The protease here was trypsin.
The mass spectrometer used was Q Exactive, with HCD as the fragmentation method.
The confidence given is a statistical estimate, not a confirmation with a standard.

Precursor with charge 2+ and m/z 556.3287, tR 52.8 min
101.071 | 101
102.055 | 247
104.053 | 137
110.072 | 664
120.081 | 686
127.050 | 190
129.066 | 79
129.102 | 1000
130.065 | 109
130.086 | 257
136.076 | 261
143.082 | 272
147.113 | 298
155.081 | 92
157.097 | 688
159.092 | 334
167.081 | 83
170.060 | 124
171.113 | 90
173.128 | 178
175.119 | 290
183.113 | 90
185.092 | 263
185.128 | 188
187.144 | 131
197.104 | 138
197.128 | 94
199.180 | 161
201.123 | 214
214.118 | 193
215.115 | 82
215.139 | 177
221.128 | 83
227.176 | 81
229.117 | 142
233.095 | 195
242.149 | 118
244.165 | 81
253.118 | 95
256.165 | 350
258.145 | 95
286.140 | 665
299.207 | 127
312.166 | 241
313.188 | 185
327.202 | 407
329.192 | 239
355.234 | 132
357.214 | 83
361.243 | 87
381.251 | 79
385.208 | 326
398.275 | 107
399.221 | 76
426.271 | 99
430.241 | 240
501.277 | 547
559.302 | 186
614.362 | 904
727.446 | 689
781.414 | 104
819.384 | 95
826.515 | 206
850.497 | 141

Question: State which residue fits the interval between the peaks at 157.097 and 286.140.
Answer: The peaks are 129.043 apart, matching glutamate (E) with residue mass 129.043.

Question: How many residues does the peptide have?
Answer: Residues: 11.

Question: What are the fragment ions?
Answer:
y1	175.119
y3	329.192
y4	430.241
y5	501.277
y6	614.362
y7	727.446
y8	826.515
b2	157.097
b3	286.140
b4	385.208
y2-NH3	215.115
y3-NH3	312.166
a2	129.102
a3	258.145
a4	357.214
int PG	155.081
int IA	185.128
int II-CO	199.180
int VE-CO	201.123
int II	227.176
int VE	229.117
E immonium	102.055

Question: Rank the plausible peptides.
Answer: GVEVIIATPGR
How sure: 99%

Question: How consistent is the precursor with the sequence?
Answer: Theoretical m/z = 556.3271, thus error = +2.8 ppm.

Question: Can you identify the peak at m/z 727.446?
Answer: Peak at m/z 727.446, assigned y7: the last 7 residues (IIATPGR), charge 1+.

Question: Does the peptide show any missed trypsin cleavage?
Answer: Zero missed sites.